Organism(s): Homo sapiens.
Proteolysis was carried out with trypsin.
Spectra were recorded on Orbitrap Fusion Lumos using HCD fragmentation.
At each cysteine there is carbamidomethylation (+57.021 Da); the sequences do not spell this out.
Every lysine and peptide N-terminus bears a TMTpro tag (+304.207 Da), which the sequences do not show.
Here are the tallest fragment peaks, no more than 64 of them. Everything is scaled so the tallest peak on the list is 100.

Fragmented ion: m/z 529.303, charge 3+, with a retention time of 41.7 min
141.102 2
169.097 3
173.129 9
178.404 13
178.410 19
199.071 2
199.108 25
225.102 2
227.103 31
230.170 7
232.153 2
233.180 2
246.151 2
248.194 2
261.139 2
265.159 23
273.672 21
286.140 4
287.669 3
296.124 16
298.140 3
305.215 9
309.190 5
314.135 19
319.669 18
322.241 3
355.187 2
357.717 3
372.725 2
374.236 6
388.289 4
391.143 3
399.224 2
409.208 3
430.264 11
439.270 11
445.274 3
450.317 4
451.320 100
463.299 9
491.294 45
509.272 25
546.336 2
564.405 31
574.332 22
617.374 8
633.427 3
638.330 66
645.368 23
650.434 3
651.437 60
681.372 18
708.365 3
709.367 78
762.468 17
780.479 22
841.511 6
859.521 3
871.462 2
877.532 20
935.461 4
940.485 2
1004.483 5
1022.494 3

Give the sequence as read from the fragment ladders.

Given a precursor m/z of 529.303 and a charge of 3+, the neutral mass equals 1584.887 Da.

y series, reading in from the C-terminus, initial value water plus a proton (19.018):
y1 451.320: +432.302 = K(+304.21)
y2 564.405: +113.085 = L/I
y3 651.437: +87.032 = S
y4 780.479: +129.042 = E
y5 877.532: +97.053 = P
Beyond the last y ion, up to the whole peptide (MH+): 708.36 = an unassigned stretch

Reading from the N-terminal end, the b series starts at a proton (1.007):
b1 491.294: +490.287 = W with the terminal +304.21
b2 638.330: +147.036 = M(+15.99)
b3 709.367: +71.037 = A
b5 935.461: +226.094 = perhaps E + P (order unknown)
b6 1022.494: +87.033 = S
Mass difference, last b ion to MH+ minus H2O: 545.39 = perhaps K(+304.21) + L/I (order unknown)

Result: WM[Oxidation]APESLK, 1584.883 Da (calculated). These steps cannot tell L from I.

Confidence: almost certain
Fragment assignments:
* 141.102 = internal AP-CO
* 169.097 = internal AP
* 199.108 = internal PE-CO
* 227.103 = internal PE
* 296.124 = internal PES-H2O
* 298.140 = internal APE
* 305.215 = cleaved tag
* 314.135 = internal PES
* 430.264 = y(5)-H2O++
* 439.270 = y(5)++
* 451.320 = y(1)
* 463.299 = a(1)
* 491.294 = b(1)
* 564.405 = y(2)
* 574.332 = b(2)-CH4SO
* 633.427 = y(3)-H2O
* 638.330 = b(2)
* 645.368 = b(3)-CH4SO
* 651.437 = y(3)
* 681.372 = a(3)
* 709.367 = b(3)
* 762.468 = y(4)-H2O
* 780.479 = y(4)
* 859.521 = y(5)-H2O
* 871.462 = b(5)-CH4SO
* 877.532 = y(5)
* 935.461 = b(5)
* 1004.483 = b(6)-H2O
* 1022.494 = b(6)